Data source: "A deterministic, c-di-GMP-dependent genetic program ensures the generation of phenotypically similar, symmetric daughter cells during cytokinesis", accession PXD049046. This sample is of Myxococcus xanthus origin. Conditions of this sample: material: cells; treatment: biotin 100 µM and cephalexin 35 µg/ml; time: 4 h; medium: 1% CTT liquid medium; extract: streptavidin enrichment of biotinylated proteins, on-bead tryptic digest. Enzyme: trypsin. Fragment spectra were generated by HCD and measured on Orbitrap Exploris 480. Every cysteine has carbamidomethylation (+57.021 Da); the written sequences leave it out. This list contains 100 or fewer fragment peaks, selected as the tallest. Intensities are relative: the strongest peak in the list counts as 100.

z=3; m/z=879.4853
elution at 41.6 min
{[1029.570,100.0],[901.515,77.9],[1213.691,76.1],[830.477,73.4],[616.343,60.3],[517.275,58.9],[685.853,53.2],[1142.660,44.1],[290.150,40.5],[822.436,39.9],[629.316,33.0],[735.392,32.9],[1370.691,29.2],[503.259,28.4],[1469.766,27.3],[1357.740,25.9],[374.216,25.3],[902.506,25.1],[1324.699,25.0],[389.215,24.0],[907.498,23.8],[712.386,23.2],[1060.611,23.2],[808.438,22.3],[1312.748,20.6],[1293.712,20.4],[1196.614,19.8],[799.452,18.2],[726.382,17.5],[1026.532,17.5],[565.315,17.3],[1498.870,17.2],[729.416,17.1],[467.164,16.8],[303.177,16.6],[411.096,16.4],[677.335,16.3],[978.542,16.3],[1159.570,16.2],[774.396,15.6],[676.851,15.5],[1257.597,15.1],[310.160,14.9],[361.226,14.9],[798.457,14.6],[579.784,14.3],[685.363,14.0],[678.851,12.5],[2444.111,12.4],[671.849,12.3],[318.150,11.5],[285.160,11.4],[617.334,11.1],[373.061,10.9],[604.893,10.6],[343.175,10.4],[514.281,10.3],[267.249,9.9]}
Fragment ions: 290.150 b3, 303.177 y3, 361.226 a4, 374.216 y4, 389.215 b4, 503.259 y5, 517.275 b5, 616.343 y6, 685.363 b7, 712.386 y7-NH3, 729.416 y7, 798.457 b8, 830.477 y8, 901.515 y9, 1026.532 b10, 1029.570 y10, 1060.611 y21²⁺, 1142.660 y11, 1213.691 y12, 1312.748 y13, 1324.699 b13
Rank 1: FAAVQPAINNLGQVAIQATLLEAAGR
Certainty: 99%
PTMs: none
Elemental formula: C117H194N34O35
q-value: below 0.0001
From protein: MYXO-CTERM sorting domain-containing protein (HNV28_13660, A0A7Y4IHU8)
Species: Myxococcus xanthus
Measured neutral mass: 2635.434 Da